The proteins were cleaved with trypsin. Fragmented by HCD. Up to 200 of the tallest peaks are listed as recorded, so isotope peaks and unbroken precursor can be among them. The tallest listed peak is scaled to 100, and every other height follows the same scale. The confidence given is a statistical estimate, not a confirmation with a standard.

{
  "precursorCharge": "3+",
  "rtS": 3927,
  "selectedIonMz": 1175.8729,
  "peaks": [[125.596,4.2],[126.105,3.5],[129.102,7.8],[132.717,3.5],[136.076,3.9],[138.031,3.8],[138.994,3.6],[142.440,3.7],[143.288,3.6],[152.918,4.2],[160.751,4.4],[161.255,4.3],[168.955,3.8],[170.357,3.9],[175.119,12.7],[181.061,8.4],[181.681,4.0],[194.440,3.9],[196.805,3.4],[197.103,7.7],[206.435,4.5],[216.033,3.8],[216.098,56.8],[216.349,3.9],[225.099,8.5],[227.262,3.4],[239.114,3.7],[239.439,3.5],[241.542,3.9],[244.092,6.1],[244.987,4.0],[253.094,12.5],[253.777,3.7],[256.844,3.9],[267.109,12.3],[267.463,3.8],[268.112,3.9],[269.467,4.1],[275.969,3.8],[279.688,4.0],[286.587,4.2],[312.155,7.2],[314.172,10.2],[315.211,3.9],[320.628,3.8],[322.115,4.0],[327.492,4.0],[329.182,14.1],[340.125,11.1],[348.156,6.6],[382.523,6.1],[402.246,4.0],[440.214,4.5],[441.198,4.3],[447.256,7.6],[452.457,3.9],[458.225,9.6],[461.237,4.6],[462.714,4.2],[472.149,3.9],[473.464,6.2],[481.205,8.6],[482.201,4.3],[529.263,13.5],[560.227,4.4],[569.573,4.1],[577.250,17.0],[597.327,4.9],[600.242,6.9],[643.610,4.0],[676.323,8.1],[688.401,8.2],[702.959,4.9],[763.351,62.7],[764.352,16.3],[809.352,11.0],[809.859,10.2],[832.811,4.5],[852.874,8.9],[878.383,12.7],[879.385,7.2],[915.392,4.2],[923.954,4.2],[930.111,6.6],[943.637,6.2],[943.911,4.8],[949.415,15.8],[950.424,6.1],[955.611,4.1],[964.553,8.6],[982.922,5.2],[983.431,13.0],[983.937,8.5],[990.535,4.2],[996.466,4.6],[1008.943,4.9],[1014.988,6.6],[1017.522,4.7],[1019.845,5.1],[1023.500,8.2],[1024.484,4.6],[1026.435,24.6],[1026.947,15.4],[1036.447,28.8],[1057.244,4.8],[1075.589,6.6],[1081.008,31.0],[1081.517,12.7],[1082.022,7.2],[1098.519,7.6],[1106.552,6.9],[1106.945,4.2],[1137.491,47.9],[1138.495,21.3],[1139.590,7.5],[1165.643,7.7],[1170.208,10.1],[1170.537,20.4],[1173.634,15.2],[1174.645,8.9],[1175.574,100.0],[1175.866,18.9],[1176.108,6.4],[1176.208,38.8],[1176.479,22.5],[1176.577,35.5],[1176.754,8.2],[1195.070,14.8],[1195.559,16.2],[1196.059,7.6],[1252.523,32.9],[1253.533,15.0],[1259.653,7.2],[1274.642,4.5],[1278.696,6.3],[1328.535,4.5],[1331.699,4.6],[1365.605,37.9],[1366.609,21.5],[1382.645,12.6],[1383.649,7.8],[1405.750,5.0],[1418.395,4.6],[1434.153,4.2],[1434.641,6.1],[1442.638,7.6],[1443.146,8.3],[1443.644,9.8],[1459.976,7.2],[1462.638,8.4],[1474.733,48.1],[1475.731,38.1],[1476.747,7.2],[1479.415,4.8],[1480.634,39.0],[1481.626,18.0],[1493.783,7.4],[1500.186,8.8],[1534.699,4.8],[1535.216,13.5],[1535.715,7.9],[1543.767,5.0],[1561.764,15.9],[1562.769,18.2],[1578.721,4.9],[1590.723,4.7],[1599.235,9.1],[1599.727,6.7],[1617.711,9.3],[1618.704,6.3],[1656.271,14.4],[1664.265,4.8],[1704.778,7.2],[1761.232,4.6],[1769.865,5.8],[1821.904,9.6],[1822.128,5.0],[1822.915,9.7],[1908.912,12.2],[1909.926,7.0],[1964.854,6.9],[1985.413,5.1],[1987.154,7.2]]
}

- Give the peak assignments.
  136.076 immonium Y; 175.119 y1; 197.103 int(SH-CO); 216.098 b2; 225.099 int(SH); 253.094 int(HD); 312.155 b3-NH3; 314.172 int(LEA); 322.115 int(SHD-H2O); 329.182 b3; 340.125 int(SHD); 348.156 int(SPY); 440.214 b4-H2O; 441.198 b4-NH3; 458.225 b4; 461.237 int(EAIF); 481.205 int(HDLD); 529.263 b5; 560.227 y5-NH3; 577.250 y5; 600.242 int(PYSHD); 676.323 y6; 763.351 y7; 764.352 y7 M+1; 809.352 y15 2+; 809.859 y15 2+ M+1; 852.874 y16 2+; 878.383 y8; 879.385 y8 M+1; 949.415 y9; 950.424 y9 M+1; 982.922 y18 2+; 1014.988 b17-NH3 2+; 1023.500 b17 2+; 1026.435 y19 2+; 1036.447 y10; 1081.008 b18 2+; 1081.517 b18 2+ M+1; 1082.022 b18 2+ M+2; 1137.491 y11; 1138.495 y11 M+1; 1170.208 p-NH3 3+; 1170.537 p-NH3 3+ M+1; 1173.634 b10; 1174.645 b10 M+1; 1175.866 p 3+; 1176.208 p 3+ M+1; 1195.070 b20 2+; 1252.523 y12; 1253.533 y12 M+1; 1365.605 y13; 1366.609 y13 M+1; 1442.638 y25 2+; 1443.146 y25 2+ M+1; 1443.644 y25 2+ M+2; 1462.638 y14-H2O; 1474.733 b12; 1475.731 b12 M+1; 1476.747 b12 M+2; 1480.634 y14; 1481.626 y14 M+1; 1534.699 y27 2+; 1543.767 b13-H2O; 1561.764 b13; 1562.769 b13 M+1; 1590.723 y28-NH3 2+; 1599.235 y28 2+; 1599.727 y28 2+ M+1; 1617.711 y15; 1618.704 y15 M+1; 1821.904 b15; 1822.915 b15 M+1; 1908.912 b16; 1909.926 b16 M+1; 1964.854 y18

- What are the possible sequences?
  SQLEAIFLRDWDSPYSHDLDTSADSVGNAC[Carbamidomethyl]R
ID confidence: 0.99

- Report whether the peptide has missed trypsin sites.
  1 found, after R9.

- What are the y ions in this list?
  y1, y5, y6, y7, y8, y9, y10, y11, y12, y13, y14, y15, y16, y18, y19, y25, y27 and y28.